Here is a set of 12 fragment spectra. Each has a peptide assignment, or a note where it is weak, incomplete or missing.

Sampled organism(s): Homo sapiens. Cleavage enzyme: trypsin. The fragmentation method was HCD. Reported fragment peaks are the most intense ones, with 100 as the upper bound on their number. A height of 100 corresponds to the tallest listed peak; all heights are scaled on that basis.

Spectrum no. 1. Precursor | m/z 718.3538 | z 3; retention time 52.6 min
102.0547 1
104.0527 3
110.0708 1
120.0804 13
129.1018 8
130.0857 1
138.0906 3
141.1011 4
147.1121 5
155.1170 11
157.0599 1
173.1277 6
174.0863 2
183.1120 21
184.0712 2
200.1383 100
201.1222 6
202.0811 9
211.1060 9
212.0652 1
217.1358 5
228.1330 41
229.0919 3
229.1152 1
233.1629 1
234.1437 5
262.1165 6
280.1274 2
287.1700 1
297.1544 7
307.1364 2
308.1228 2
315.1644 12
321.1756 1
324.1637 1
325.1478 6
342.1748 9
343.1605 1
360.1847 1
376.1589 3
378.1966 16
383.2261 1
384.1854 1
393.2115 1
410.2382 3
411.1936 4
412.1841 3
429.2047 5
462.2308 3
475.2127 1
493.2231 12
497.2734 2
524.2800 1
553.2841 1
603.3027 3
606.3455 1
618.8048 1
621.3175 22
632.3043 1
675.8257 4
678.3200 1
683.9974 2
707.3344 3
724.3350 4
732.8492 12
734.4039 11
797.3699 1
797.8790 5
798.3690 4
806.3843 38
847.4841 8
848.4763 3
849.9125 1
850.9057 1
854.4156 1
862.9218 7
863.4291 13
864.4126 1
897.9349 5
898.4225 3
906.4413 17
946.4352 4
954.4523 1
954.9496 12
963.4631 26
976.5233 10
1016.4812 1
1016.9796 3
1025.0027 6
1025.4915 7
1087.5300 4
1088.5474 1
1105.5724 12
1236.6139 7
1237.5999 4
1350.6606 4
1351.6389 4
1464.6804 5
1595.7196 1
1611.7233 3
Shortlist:
1) NLNSLFNNMEELIKDGSSK: 0.99
Mods: none
Formula: C91H149N25O33S
Calculated monoisotopic mass: 2152.0470 Da
Precursor error: -3.5 ppm
From protein: Kinesin-like protein KIF11 (KIF11, P52732)
Position in protein: 537-555
Identified fragments: 147.1121 [y1 +K] | 234.1437 [y2 +S] | 321.1756 [y3 +S] | 378.1966 [y4 +G] | 493.2231 [y5 +D] | 621.3175 [y6 +K] | 734.4039 [y7 +I] | 847.4841 [y8 +L] | 976.5233 [y9 +E] | 1105.5724 [y10 +E] | 553.2841 [y10^2] | 1236.6139 [y11 +M] | 618.8048 [y11^2] | 1350.6606 [y12 +N] | 675.8257 [y12^2] | 1464.6804 [y13 +N] | 732.8492 [y13^2] | 806.3843 [y14^2 +F] | 862.9218 [y15^2 +L] | 906.4413 [y16^2 +S] | 963.4631 [y17^2 +N] | 228.1330 [b2 +NL] | 342.1748 [b3 +N] | 429.2047 [b4 +S] | 129.1018 [y1-H2O] | 130.0857 [y1-NH3] | 360.1847 [y4-H2O] | 475.2127 [y5-H2O] | 603.3027 [y6-H2O] | 1088.5474 [y10-NH3] | 724.3350 [y13-NH3^2] | 797.3699 [y14-H2O^2] | 797.8790 [y14-NH3^2] | 854.4156 [y15-NH3^2] | 897.9349 [y16-NH3^2] | 954.4523 [y17-H2O^2] | 954.9496 [y17-NH3^2] | 211.1060 [b2-NH3] | 324.1637 [b3-H2O] | 325.1478 [b3-NH3] | 411.1936 [b4-H2O] | 412.1841 [b4-NH3] | 524.2800 [b5-H2O] | 200.1383 [a2] | 173.1277 [internal SL-CO] | 174.0863 [internal NS-CO] | 183.1120 [internal SL-H2O] | 184.0712 [internal NS-H2O] | 201.1222 [internal SL] | 202.0811 [internal NS] | 229.0919 [internal NN] | 262.1165 [internal FN] | 297.1544 [internal LNS-H2O] | 315.1644 [internal LNS] | 376.1589 [internal FNN] | 462.2308 [internal NSLF] | 102.0547 [Imm-E] | 104.0527 [Imm-M] | 120.0804 [Imm-F] | 863.4291 [y15^2+i]

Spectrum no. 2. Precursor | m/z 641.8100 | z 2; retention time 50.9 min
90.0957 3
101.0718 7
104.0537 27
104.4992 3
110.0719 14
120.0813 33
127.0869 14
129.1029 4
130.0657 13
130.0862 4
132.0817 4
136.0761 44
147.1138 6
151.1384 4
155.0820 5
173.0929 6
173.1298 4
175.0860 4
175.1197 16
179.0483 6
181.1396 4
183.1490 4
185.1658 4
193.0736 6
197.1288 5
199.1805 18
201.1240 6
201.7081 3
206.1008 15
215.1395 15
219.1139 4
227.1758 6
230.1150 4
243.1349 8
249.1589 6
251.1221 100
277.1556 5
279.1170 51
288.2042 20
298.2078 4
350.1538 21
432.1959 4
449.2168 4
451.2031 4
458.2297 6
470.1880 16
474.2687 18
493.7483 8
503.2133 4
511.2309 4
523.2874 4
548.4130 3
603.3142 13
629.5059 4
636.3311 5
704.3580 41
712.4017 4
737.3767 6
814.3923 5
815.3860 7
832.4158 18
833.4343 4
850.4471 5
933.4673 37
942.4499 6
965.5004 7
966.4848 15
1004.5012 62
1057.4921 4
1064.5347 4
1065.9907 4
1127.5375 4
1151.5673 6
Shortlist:
1) MFATQTEGELR: 0.99
Mods: none
Formula: C54H87N15O19S
Calculated monoisotopic mass: 1281.6023 Da
Precursor error: +2.4 ppm
From protein: BolA-like protein 3 (BOLA3, Q53S33)
Position in protein: 25-35
Identified fragments: 175.1197 [y1 +R] | 288.2042 [y2 +L] | 474.2687 [y4 +GE] | 603.3142 [y5 +E] | 704.3580 [y6 +T] | 832.4158 [y7 +Q] | 933.4673 [y8 +T] | 1004.5012 [y9 +A] | 1151.5673 [y10 +F] | 279.1170 [b2 +MF] | 350.1538 [b3 +A] | 451.2031 [b4 +T] | 815.3860 [y7-NH3] | 458.2297 [y8-H2O^2] | 493.7483 [y9-H2O^2] | 251.1221 [a2] | 155.0820 [internal AT-H2O] | 173.0929 [internal AT] | 215.1395 [internal EL-CO] | 219.1139 [internal FA] | 230.1150 [internal TQ] | 243.1349 [internal EL] | 101.0718 [Imm-Q] | 104.0537 [Imm-M] | 120.0813 [Imm-F]

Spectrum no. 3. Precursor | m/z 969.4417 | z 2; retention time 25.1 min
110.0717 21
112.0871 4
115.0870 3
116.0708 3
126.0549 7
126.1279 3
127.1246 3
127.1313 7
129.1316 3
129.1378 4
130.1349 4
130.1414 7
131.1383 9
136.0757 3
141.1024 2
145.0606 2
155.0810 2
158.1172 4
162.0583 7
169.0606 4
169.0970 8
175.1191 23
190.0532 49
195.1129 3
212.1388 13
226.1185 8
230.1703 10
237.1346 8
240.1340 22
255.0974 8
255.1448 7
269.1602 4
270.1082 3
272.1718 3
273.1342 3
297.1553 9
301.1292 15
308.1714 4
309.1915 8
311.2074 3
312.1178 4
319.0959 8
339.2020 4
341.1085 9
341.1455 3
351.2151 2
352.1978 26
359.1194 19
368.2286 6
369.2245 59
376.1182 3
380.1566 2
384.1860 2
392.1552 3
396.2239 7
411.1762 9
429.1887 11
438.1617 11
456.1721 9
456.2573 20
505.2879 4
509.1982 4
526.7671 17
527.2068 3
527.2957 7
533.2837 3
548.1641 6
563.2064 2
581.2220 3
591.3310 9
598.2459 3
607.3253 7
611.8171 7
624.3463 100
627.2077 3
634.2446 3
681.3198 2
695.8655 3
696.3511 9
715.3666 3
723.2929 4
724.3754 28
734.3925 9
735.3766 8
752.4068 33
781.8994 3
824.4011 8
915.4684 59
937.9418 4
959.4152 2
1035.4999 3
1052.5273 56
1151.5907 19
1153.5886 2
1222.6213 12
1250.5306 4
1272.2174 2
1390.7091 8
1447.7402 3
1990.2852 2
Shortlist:
1) (carb)-M(ox)EGNGPAAVHYQPASPPR: 0.90
Mods: carbamylation on the N-terminus and oxidation on M1
Formula: C82H124N26O27S
Calculated monoisotopic mass: 1936.8850 Da
Precursor error: -8.3 ppm
From protein: Protein N-terminal glutamine amidohydrolase (NTAQ1, Q96HA8)
Position in protein: 1-18
Identified fragments: 175.1191 [y1 +R] | 272.1718 [y2 +P] | 369.2245 [y3 +P] | 456.2573 [y4 +S] | 527.2957 [y5 +A] | 624.3463 [y6 +P] | 752.4068 [y7 +Q] | 915.4684 [y8 +Y] | 1052.5273 [y9 +H] | 526.7671 [y9^2] | 1151.5907 [y10 +V] | 611.8171 [y11^2 +A] | 695.8655 [y13^2 +PA] | 1447.7402 [y14 +G] | 724.3754 [y14^2] | 255.1448 [y2-NH3] | 351.2151 [y3-H2O] | 352.1978 [y3-NH3] | 607.3253 [y6-NH3] | 734.3925 [y7-H2O] | 735.3766 [y7-NH3] | 1035.4999 [y9-NH3] | 715.3666 [y14-H2O^2] | 141.1024 [internal PA-CO] | 155.0810 [internal GP] | 169.0970 [internal PA] | 195.1129 [internal PP] | 226.1185 [internal QP] | 237.1346 [internal VH] | 240.1340 [internal PAA] | 273.1342 [internal HY-CO] | 297.1553 [internal QPA] | 301.1292 [internal HY] | 308.1714 [internal AVH] | 339.2020 [internal PAAV] | 384.1860 [internal QPAS] | 429.1887 [internal HYQ] | 110.0717 [Imm-H] | 112.0871 [Imm-R-NH3] | 136.0757 [Imm-Y]

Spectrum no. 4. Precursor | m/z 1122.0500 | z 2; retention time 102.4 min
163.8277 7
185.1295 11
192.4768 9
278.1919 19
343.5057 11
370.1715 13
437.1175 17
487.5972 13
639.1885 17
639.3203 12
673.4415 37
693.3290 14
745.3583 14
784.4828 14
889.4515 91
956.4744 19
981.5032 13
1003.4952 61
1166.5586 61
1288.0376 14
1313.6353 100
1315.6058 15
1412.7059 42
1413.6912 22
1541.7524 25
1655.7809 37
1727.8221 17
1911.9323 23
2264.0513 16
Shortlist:
1) IAFPSANEVFYNPVQEFNR as its M+1 isotope: 0.75
2) IAFPSAN(deam)EVFYNPVQEFNR: 0.15
The 1 Da shift has two readings: isotope or deamidation.
From protein: tRNA (guanine(26)-N(2))-dimethyltransferase (TRMT1, Q9NXH9)
Position in protein: 64-82
Identified fragments, assuming the first: 693.3290 [y5] | 889.4515 [y7 +PV] | 1003.4952 [y8 +N] | 1166.5586 [y9 +Y] | 1313.6353 [y10 +F] | 1412.7059 [y11 +V] | 1541.7524 [y12 +E] | 1655.7809 [y13 +N] | 185.1295 [b2 +IA] | 370.1715 [internal PSAN]

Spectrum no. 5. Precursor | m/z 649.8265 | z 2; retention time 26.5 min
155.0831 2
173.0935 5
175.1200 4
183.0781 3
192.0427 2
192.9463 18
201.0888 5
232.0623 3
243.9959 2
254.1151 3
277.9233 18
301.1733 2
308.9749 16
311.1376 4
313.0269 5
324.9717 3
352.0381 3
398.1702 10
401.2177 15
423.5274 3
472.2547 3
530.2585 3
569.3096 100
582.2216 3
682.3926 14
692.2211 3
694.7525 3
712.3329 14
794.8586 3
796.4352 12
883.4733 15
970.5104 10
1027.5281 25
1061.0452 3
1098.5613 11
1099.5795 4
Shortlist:
1) EAAGSSNLPAPER: 0.99
Mods: none
Formula: C53H87N17O21
Calculated monoisotopic mass: 1297.6262 Da
Precursor error: +9.4 ppm
From protein: Homeobox protein VENTX (VENTX, O95231)
Position in protein: 65-77
Identified fragments: 175.1200 [y1 +R] | 401.2177 [y3 +PE] | 472.2547 [y4 +A] | 569.3096 [y5 +P] | 682.3926 [y6 +L] | 796.4352 [y7 +N] | 883.4733 [y8 +S] | 970.5104 [y9 +S] | 1027.5281 [y10 +G] | 1098.5613 [y11 +A] | 201.0888 [b2 +EA] | 183.0781 [b2-H2O] | 254.1151 [b3-H2O] | 311.1376 [b4-H2O] | 398.1702 [b5-H2O] | 712.3329 [b8-H2O] | 173.0935 [a2]

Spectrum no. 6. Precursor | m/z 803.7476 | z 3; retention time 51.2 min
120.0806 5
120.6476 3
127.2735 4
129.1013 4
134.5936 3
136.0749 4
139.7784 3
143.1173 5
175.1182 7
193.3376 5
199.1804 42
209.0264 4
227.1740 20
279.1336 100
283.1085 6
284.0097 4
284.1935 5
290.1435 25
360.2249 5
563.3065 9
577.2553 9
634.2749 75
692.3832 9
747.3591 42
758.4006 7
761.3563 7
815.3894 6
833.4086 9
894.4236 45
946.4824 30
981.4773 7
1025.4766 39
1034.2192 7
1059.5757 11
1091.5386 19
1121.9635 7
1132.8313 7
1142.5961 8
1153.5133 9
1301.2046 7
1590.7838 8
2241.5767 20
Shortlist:
1) LLGYNEKPINLQMFIGTADDR as its M+1 isotope: 0.90
Mods: none
Formula: C107H170N28O33S
Calculated monoisotopic mass: 2407.2206 Da
From protein: Nuclear factor of activated T-cells, cytoplasmic 3 (NFATC3, Q12968)
Position in protein: 468-488
Identified fragments: 175.1182 [y1 +R] | 290.1435 [y2 +D] | 577.2553 [y5 +TAD] | 634.2749 [y6 +G] | 747.3591 [y7 +I] | 894.4236 [y8 +F] | 1025.4766 [y9 +M] | 1153.5133 [y10 +Q] | 1590.7838 [y14] | 981.4773 [y17^2 +NEK] | 1091.5386 [y19^2 +GY] | 227.1740 [b2 +LL] | 284.1935 [b3 +G] | 1142.5961 [b10] | 692.3832 [b12^2 +LQ] | 563.3065 [b10-NH3^2] | 199.1804 [a2] | 120.0806 [Imm-F] | 136.0749 [Imm-Y]

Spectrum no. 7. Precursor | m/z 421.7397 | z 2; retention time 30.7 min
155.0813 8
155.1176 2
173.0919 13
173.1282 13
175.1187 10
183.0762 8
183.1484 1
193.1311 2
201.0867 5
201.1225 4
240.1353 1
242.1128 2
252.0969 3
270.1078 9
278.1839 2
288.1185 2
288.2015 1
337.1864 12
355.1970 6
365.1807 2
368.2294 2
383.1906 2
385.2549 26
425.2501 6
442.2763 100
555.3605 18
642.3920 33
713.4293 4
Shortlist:
1) EASLGPIR: 0.99
Mods: none
Formula: C36H63N11O12
Calculated monoisotopic mass: 841.4658 Da
Precursor error: -1.1 ppm
From protein: Fidgetin-like protein 1 (FIGNL1, Q6PIW4)
Position in protein: 614-621
Identified fragments: 175.1187 [y1 +R] | 288.2015 [y2 +I] | 385.2549 [y3 +P] | 442.2763 [y4 +G] | 555.3605 [y5 +L] | 278.1839 [y5^2] | 642.3920 [y6 +S] | 713.4293 [y7 +A] | 201.0867 [b2 +EA] | 288.1185 [b3 +S] | 368.2294 [y3-NH3] | 425.2501 [y4-NH3] | 183.0762 [b2-H2O] | 270.1078 [b3-H2O] | 383.1906 [b4-H2O] | 173.0919 [a2] | 155.0813 [internal GP] | 173.1282 [internal SL-CO] | 201.1225 [internal SL] | 355.1970 [internal SLGP]

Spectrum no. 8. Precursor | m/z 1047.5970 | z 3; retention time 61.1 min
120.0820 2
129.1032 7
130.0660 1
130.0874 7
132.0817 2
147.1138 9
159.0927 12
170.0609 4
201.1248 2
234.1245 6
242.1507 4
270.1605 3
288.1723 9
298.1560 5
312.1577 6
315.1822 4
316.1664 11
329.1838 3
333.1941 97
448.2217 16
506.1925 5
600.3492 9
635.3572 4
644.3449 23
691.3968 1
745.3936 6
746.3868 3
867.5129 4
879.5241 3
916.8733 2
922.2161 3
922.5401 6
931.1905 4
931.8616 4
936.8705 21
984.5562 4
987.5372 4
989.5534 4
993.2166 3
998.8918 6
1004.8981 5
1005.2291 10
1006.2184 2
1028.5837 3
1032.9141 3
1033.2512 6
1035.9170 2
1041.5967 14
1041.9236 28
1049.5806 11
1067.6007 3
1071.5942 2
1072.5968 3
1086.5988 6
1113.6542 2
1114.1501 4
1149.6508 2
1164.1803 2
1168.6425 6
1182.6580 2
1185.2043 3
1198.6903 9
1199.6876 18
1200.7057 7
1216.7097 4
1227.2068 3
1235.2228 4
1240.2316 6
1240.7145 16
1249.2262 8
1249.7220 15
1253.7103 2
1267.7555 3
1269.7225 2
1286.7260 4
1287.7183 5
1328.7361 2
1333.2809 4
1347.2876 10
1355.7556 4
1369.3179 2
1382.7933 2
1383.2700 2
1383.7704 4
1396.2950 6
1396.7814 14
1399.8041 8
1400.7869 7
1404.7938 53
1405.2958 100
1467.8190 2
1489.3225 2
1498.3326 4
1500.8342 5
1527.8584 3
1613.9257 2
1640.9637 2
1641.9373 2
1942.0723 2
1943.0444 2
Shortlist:
1) NFDEILRVVISLQLTAEKRVATPVDWK: 0.99
Mods: none
Formula: C143H234N38O41
Calculated monoisotopic mass: 3139.7394 Da
Precursor error: +9.5 ppm
From protein: Peroxiredoxin-6 (PRDX6, P30041)
Position in protein: 156-182
Identified fragments: 147.1138 [y1 +K] | 333.1941 [y2 +W] | 448.2217 [y3 +D] | 644.3449 [y5 +PV] | 745.3936 [y6 +T] | 1071.5942 [y9 +RVA] | 1328.7361 [y11 +EK] | 1500.8342 [y13 +TA] | 1613.9257 [y14 +L] | 1382.7933 [y24^2] | 922.2161 [y24^3] | 506.1925 [b4] | 987.5372 [b8] | 1086.5988 [b9 +V] | 1199.6876 [b10 +I] | 600.3492 [b10^2] | 1286.7260 [b11 +S] | 1399.8041 [b12 +L] | 1527.8584 [b13 +Q] | 1640.9637 [b14 +L] | 1942.0723 [b17 +TAE] | 1113.6542 [b19^2 +KR] | 1198.6903 [b21^2 +VA] | 1249.2262 [b22^2 +T] | 1347.2876 [b24^2 +PV] | 1404.7938 [b25^2 +D] | 129.1032 [y1-H2O] | 130.0874 [y1-NH3] | 315.1822 [y2-H2O] | 316.1664 [y2-NH3] | 1182.6580 [b10-NH3] | 635.3572 [b11-NH3^2] | 691.3968 [b12-H2O^2] | 1240.2316 [b22-H2O^2] | 1240.7145 [b22-NH3^2] | 1396.2950 [b25-NH3^2] | 1489.3225 [b26-NH3^2] | 234.1245 [a2] | 1041.5967 [parent-H2O^3] | 1041.9236 [parent-NH3^3] | 201.1248 [internal IS] | 242.1507 [internal LQ] | 312.1577 [internal PVD] | 329.1838 [internal SLQ] | 120.0820 [Imm-F] | 159.0927 [Imm-W] | 1114.1501 [b19^2+i] | 1249.7220 [b22^2+i] | 1287.7183 [b11+i] | 1405.2958 [b25^2+i]

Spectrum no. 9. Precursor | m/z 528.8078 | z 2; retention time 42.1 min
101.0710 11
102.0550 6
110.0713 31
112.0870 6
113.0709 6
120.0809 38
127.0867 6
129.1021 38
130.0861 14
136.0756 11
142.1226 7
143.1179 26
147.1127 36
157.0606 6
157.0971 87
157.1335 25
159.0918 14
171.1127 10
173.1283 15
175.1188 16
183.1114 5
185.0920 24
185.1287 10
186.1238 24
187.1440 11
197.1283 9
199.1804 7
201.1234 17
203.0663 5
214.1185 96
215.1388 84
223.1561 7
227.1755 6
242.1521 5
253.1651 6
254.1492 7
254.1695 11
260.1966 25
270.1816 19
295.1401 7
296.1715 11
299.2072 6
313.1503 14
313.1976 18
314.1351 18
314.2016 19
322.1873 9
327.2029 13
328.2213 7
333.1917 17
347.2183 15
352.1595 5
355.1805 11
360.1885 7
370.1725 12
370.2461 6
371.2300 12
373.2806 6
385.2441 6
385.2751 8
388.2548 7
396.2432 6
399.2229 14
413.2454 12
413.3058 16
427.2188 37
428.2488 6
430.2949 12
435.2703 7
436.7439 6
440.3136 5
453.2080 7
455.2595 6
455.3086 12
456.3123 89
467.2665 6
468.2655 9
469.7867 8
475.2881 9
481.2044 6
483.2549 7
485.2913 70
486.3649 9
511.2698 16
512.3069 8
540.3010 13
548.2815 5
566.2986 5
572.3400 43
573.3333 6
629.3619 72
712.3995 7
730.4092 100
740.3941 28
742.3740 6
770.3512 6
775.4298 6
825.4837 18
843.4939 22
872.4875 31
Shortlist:
1) (carb)-GLLTGPSQLK: 0.99
Mods: carbamylation on the N-terminus
Formula: C46H81N13O15
Calculated monoisotopic mass: 1055.5975 Da
Precursor error: +3.3 ppm
From protein: Phosphoglucomutase-like protein 5 (PGM5, Q15124)
Position in protein: 215-224
Identified fragments: 147.1127 [y1 +K] | 260.1966 [y2 +L] | 388.2548 [y3 +Q] | 475.2881 [y4 +S] | 572.3400 [y5 +P] | 629.3619 [y6 +G] | 730.4092 [y7 +T] | 843.4939 [y8 +L] | 214.1185 [b2 +(carb)-GL] | 327.2029 [b3 +L] | 428.2488 [b4 +T] | 129.1021 [y1-H2O] | 130.0861 [y1-NH3] | 370.2461 [y3-H2O] | 371.2300 [y3-NH3] | 712.3995 [y7-H2O] | 825.4837 [y8-H2O] | 413.2454 [y8-H2O^2] | 469.7867 [y9-H2O^2] | 186.1238 [a2] | 299.2072 [a3] | 295.1401 [internal PSQ-H2O] | 313.1503 [internal PSQ] | 328.2213 [internal LLT] | 370.1725 [internal GPSQ] | 385.2441 [internal LLTG] | 101.0710 [Imm-Q]

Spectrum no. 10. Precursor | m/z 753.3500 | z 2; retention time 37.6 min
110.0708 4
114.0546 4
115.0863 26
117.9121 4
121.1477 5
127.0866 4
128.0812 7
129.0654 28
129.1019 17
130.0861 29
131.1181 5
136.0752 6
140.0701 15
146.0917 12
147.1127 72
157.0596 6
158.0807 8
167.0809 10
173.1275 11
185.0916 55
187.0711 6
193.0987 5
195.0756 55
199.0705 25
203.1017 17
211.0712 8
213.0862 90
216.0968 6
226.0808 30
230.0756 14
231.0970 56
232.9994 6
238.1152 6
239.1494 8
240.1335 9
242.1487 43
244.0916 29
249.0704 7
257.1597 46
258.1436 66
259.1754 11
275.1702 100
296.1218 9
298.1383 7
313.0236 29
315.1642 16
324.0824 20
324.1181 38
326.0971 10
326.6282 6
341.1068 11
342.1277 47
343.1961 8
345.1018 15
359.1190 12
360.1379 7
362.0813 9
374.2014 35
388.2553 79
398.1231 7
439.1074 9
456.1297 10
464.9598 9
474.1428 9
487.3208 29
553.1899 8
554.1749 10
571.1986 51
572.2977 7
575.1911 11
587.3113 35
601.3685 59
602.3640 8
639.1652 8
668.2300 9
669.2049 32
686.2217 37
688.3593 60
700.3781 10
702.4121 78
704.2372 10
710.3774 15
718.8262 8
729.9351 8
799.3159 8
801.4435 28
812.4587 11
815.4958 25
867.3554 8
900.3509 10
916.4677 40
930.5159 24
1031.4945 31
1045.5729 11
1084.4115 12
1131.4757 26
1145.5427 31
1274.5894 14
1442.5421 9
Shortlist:
1) ETEN(deam)DDVTNVIQK: 0.55
2) ETENDDVTNVIQK as its M+1 isotope: 0.40
The 1 Da shift has two readings: isotope or deamidation.
From protein: Importin-8 (IPO8, O15397)
Position in protein: 553-565
Identified fragments, assuming the first: 147.1127 [y1 +K] | 275.1702 [y2 +Q] | 388.2553 [y3 +I] | 487.3208 [y4 +V] | 601.3685 [y5 +N] | 702.4121 [y6 +T] | 231.0970 [b2 +ET] | 360.1379 [b3 +E] | 129.1019 [y1-H2O] | 130.0861 [y1-NH3] | 257.1597 [y2-H2O] | 258.1436 [y2-NH3] | 343.1961 [y6-NH3^2] | 213.0862 [b2-H2O] | 342.1277 [b3-H2O] | 203.1017 [a2] | 315.1642 [internal VTN]

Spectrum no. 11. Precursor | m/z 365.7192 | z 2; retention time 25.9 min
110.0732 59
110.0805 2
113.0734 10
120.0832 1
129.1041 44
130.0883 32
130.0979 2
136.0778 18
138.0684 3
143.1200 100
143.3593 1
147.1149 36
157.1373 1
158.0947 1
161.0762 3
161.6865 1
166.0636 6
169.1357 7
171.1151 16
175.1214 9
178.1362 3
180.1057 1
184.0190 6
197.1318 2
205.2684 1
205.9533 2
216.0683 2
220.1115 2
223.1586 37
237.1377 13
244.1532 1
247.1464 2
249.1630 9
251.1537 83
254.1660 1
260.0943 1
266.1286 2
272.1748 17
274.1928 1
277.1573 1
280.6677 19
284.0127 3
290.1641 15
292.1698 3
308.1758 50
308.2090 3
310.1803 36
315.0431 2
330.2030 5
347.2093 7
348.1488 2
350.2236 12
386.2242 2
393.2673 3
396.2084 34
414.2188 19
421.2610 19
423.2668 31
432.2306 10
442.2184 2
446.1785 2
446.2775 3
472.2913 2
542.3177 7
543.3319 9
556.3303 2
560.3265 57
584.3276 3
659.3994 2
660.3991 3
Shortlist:
1) AVHLYK: 0.98
Mods: none
Formula: C35H55N9O8
Calculated monoisotopic mass: 729.4174 Da
Precursor error: +8.9 ppm
From protein: EKC/KEOPS complex subunit TPRKB (TPRKB, Q9Y3C4)
Position in protein: 61-66
Identified fragments: 147.1149 [y1 +K] | 310.1803 [y2 +Y] | 423.2668 [y3 +L] | 560.3265 [y4 +H] | 280.6677 [y4^2] | 659.3994 [y5 +V] | 330.2030 [y5^2] | 171.1151 [b2 +AV] | 308.1758 [b3 +H] | 421.2610 [b4 +L] | 584.3276 [b5 +Y] | 129.1041 [y1-H2O] | 130.0883 [y1-NH3] | 292.1698 [y2-H2O] | 542.3177 [y4-H2O] | 290.1641 [b3-H2O] | 143.1200 [a2] | 393.2673 [a4] | 556.3303 [a5] | 223.1586 [internal HL-CO] | 237.1377 [internal VH] | 249.1630 [internal LY-CO] | 251.1537 [internal HL] | 277.1573 [internal LY] | 350.2236 [internal VHL] | 414.2188 [internal HLY] | 110.0732 [Imm-H] | 136.0778 [Imm-Y]

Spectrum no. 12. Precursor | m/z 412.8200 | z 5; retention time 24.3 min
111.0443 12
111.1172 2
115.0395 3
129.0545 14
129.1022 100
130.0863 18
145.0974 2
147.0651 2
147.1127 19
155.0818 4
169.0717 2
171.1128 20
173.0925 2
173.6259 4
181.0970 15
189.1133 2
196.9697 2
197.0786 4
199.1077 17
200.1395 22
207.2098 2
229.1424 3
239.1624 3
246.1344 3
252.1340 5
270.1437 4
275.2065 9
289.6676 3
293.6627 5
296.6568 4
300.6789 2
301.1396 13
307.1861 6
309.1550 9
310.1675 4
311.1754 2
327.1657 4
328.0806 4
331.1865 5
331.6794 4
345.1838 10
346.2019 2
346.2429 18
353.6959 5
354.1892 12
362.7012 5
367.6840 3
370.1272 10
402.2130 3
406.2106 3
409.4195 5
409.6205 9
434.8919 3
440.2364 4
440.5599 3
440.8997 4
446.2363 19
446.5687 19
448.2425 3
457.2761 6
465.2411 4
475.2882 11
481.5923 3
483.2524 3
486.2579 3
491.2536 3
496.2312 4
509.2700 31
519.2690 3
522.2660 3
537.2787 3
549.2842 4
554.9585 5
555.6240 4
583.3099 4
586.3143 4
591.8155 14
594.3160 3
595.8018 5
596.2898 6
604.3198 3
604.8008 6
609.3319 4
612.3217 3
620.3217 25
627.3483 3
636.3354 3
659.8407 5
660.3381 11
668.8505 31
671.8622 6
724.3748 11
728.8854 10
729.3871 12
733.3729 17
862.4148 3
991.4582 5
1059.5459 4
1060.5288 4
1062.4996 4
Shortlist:
1) PTAKPTQPGPRPGGNEEAKK: 0.90
Mods: none
Formula: C88H146N28O29
Calculated monoisotopic mass: 2059.0811 Da
Precursor error: -8.4 ppm
From protein: Fibroblast growth factor-binding protein 2 (FGFBP2, Q9BYJ0)
Position in protein: 181-200
Identified fragments: 147.1127 [y1 +K] | 275.2065 [y2 +K] | 346.2429 [y3 +A] | 173.6259 [y3^2] | 475.2882 [y4 +E] | 604.3198 [y5 +E] | 465.2411 [y9^2] | 591.8155 [y11^2 +PR] | 620.3217 [y12^2 +G] | 668.8505 [y13^2 +P] | 446.2363 [y13^3] | 554.9585 [y16^3 +PTQ] | 199.1077 [b2 +PT] | 270.1437 [b3 +A] | 362.7012 [b7^2] | 671.8622 [b14^2] | 448.2425 [b14^3] | 728.8854 [b15^2 +N] | 486.2579 [b15^3] | 129.1022 [y1-H2O] | 130.0863 [y1-NH3] | 457.2761 [y4-H2O] | 229.1424 [y4-H2O^2] | 586.3143 [y5-H2O] | 293.6627 [y5-H2O^2] | 659.8407 [y13-H2O^2] | 660.3381 [y13-NH3^2] | 724.3748 [y14-NH3^2] | 181.0970 [b2-H2O] | 252.1340 [b3-H2O] | 289.6676 [b6-H2O^2] | 353.6959 [b7-H2O^2] | 354.1892 [b7-NH3^2] | 171.1128 [a2] | 409.4195 [parent-NH3^5] | 145.0974 [internal TA-CO] | 155.0818 [internal PG] | 173.0925 [internal TA] | 200.1395 [internal AK] | 309.1550 [internal PTQ-H2O] | 327.1657 [internal PTQ] | 409.6205 [parent-NH3^5+i] | 446.5687 [y13^3+i] | 729.3871 [b15^2+i]